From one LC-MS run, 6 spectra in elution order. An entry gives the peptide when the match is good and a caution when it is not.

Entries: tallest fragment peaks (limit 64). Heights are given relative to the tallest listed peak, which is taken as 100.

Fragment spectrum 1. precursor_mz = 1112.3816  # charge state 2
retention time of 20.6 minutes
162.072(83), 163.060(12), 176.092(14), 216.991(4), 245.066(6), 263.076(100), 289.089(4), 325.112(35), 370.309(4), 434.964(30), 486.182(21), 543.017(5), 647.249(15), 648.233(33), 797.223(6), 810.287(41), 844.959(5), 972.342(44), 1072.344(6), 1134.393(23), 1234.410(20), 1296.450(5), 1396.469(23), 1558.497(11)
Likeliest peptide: no reliable match

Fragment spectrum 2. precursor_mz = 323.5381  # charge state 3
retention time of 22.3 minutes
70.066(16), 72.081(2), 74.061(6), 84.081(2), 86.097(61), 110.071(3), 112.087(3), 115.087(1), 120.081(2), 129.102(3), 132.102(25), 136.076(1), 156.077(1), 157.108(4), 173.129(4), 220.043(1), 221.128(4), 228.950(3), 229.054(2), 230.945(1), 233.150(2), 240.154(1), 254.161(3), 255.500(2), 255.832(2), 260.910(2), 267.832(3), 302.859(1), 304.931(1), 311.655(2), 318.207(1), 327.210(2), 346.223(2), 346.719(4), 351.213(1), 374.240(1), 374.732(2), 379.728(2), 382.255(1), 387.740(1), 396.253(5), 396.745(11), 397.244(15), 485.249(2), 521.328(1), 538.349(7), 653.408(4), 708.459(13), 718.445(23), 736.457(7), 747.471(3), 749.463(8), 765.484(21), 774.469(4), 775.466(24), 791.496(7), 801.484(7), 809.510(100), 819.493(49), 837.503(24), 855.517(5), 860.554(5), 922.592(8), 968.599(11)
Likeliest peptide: RPKRPTTL - 0.98
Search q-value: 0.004; Organism: Homo sapiens; Order taken from the database: R1-P2
Peak identities:
- 809.51: a7
- 86.10: imm L/I
- 819.49: b7-H2O
- 132.10: y1
- 837.50: b7
- 718.45: b6-H2O
- 70.07: imm P
- 708.46: a6
- 968.60: parent
- 736.46: b6
- 538.35: b4
- 74.06: imm T
- 112.09: imm R-NH3
- 254.16: b2
- 84.08: imm K-NH3
- 233.15: y2
- 382.26: b3
- 318.21: b5 2+
- 521.33: b4-NH3

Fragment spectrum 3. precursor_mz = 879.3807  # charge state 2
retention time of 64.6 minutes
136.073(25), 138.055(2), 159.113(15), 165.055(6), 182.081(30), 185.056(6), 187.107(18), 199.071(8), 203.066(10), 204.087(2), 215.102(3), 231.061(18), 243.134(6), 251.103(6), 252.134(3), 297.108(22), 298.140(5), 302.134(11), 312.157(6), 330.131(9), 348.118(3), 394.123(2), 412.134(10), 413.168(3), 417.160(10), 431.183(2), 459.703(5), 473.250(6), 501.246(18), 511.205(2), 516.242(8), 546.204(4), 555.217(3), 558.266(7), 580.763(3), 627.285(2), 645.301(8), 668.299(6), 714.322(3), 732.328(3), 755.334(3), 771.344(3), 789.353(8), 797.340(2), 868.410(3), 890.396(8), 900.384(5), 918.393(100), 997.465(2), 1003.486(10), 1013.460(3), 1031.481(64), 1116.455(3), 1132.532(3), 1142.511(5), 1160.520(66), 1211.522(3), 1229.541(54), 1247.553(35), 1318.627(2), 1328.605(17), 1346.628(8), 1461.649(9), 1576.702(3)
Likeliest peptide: YSLHGSSGEIESVDDY - 0.99
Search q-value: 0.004; Organism: Homo sapiens; Order taken from the database: Y1-S2, L3-H4
Peak identities:
- 918.39: b9
- 1160.52: b11
- 1031.48: b10
- 1229.54: b12-H2O
- 1247.55: b12
- 182.08: y1
- 136.07: imm Y
- 297.11: y2
- 187.11: int SV
- 501.25: b4
- 231.06: int DD
- 1328.61: b13-H2O
- 159.11: int SV-CO
- 302.13: int SVD
- 203.07: int DD-CO
- 1003.49: a10
- 417.16: int SVDD
- 412.13: y3
- 1461.65: b14
- 330.13: int VDD
- 890.40: a9
- 516.24: b10 2+
- 645.30: b6
- 1346.63: b13
- 789.35: b8
- 558.27: b5
- 473.25: a4
- 251.10: b2
- 243.13: int EI
- 900.38: b9-H2O
- 1142.51: b11-H2O
- 459.70: b9 2+
- 732.33: b7
- 771.34: b8-H2O
- 580.76: b11 2+
- 1132.53: a11
- 1013.46: b10-H2O
- 215.10: int VD
- 714.32: b7-H2O
- 627.29: b6-H2O
- 394.12: y3-H2O
- 1318.63: a13
- 511.21: y4

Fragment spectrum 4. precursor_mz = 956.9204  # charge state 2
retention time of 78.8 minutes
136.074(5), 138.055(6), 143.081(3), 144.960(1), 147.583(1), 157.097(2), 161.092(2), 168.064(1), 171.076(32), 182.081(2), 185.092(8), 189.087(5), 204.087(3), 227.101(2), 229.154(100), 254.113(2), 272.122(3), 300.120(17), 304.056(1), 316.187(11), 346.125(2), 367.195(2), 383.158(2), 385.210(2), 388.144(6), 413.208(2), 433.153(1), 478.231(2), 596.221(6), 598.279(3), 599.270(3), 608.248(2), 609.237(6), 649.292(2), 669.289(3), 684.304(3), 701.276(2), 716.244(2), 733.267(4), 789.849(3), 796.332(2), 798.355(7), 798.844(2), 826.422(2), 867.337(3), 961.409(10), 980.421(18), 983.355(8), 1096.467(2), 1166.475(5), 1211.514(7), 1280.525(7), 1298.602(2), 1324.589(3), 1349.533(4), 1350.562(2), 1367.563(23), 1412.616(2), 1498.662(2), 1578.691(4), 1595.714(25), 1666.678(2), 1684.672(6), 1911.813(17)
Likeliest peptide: unassigned

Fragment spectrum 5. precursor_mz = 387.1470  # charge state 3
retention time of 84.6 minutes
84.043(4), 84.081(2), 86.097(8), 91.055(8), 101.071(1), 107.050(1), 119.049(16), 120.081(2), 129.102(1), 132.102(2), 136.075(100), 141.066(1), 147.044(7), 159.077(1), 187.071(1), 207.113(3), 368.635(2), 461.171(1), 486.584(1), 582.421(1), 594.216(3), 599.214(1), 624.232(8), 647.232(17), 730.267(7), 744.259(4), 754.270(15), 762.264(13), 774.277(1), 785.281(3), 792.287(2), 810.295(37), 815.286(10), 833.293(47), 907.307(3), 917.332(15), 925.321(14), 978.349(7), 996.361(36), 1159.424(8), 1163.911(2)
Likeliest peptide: no reliable match

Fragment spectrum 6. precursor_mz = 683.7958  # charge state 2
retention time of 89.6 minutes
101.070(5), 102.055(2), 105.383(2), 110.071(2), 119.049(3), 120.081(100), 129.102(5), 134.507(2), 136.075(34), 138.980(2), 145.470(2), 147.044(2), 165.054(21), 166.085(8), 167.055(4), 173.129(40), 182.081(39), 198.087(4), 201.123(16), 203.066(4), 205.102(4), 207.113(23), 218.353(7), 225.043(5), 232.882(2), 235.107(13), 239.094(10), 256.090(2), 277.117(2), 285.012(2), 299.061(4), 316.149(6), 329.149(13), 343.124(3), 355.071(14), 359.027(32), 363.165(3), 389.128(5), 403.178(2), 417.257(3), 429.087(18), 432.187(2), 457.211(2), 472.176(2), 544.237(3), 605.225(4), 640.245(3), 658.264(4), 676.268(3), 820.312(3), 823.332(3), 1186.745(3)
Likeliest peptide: SLDSADSFQSFY - 0.95
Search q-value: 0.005; Organism: Homo sapiens; Order taken from the database: S1-L2, A5-S7, Q9-S10
Peak identities:
- 120.08: imm F
- 173.13: a2
- 182.08: y1
- 136.08: imm Y
- 207.11: int SF-CO
- 201.12: b2
- 329.15: y2
- 235.11: int SF
- 316.15: b3
- 101.07: imm Q
- 389.13: int DSAD
- 203.07: int DS
- 658.26: b7-H2O
- 363.17: int SFQ
- 676.27: b7
- 823.33: b8
- 544.24: y4
- 403.18: b4

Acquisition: The sample analysed here came from Homo sapiens. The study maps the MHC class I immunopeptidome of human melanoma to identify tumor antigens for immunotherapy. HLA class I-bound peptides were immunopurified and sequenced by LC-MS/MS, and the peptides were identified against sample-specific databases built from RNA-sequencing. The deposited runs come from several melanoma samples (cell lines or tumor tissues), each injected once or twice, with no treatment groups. A protease was not used on the sample before the peptides were measured. Measured on orbitrap.